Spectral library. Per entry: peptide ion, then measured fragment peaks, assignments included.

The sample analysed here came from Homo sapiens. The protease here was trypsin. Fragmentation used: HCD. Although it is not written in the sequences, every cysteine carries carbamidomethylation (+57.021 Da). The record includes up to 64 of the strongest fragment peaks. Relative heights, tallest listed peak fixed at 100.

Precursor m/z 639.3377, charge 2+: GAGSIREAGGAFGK
101.072 [8] [a2]
101.108 [3] [imm K]
102.056 [4] [imm E]
110.072 [3]
120.082 [63] [imm F]
129.067 [8] [b2]
129.103 [77] [y1-18]
130.087 [39] [y1-17]
141.067 [2]
141.103 [5]
147.114 [51] [y1]
169.098 [4]
186.089 [5] [b3]
186.125 [28] [y2-18]
187.109 [9] [y2-17]
199.109 [5]
201.124 [3] [internal SI]
204.135 [100] [y2]
218.151 [6]
227.103 [4]
255.110 [4] [b4-18]
273.121 [5] [b4]
329.182 [3] [internal AGSI]
351.205 [38] [y3]
422.243 [5] [y4]
428.722 [3] [b10^2+]
450.241 [3]
455.234 [3] [b11-18^2+]
456.205 [7]
464.238 [3] [b11^2+]
479.265 [4] [y5]
527.240 [2]
536.286 [7] [y6]
542.312 [5] [b6]
575.307 [10] [y12^2+]
607.325 [6] [y7]
610.826 [3] [y13^2+]
621.822 [6]
630.333 [12] [prec-18^2+]
641.285 [7]
659.297 [3]
671.352 [6] [b7]
714.401 [4]
728.365 [3]
736.366 [4] [y8]
742.391 [6] [b8]
755.327 [7]
773.339 [8]
777.343 [4]
777.842 [4]
799.412 [8] [b9]
828.441 [3] [a10]
841.866 [3]
856.431 [16] [b10]
875.442 [4] [y9-17]
892.466 [4] [y9]
899.474 [32] [a11]
927.469 [55] [b11]
1046.543 [38] [a12]
1074.538 [33] [b12]
1103.561 [8] [a13]
1131.562 [23] [b13]
1148.580 [3]
1149.578 [13]
Certainty: confident

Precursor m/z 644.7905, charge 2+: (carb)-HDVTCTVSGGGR
110.072 [73] [imm H]
120.081 [4]
129.103 [47]
130.087 [18]
136.076 [25]
143.118 [4]
147.113 [26]
153.077 [38] [a1]
167.094 [5]
175.120 [13] [y1]
181.073 [41] [b1]
187.090 [12]
195.088 [4]
198.059 [38]
215.085 [7]
219.150 [5]
227.103 [12]
239.115 [9]
253.094 [40]
255.020 [5]
258.146 [10]
267.110 [10]
272.172 [11]
279.076 [15]
284.010 [4]
296.099 [51] [b2]
328.151 [5]
334.151 [5]
346.184 [9] [y4]
350.147 [53]
352.162 [15]
367.175 [5] [a3]
378.143 [24]
381.178 [4]
395.168 [18] [b3]
399.189 [28]
418.266 [16]
433.158 [9]
433.217 [30] [y5]
461.179 [24]
470.264 [11]
479.192 [5]
498.255 [22]
532.285 [15] [y6]
556.310 [21]
600.375 [18]
616.327 [4]
623.287 [7]
627.351 [13]
628.342 [19]
633.334 [25] [y7]
746.368 [11]
793.363 [46] [y8]
850.396 [5]
861.440 [18]
894.410 [100] [y9]
993.476 [35] [y10]
997.539 [4]
1012.464 [11]
1024.522 [16]
1108.508 [58] [y11]
1125.562 [18]
1140.542 [4]
1288.627 [9]
Certainty: confident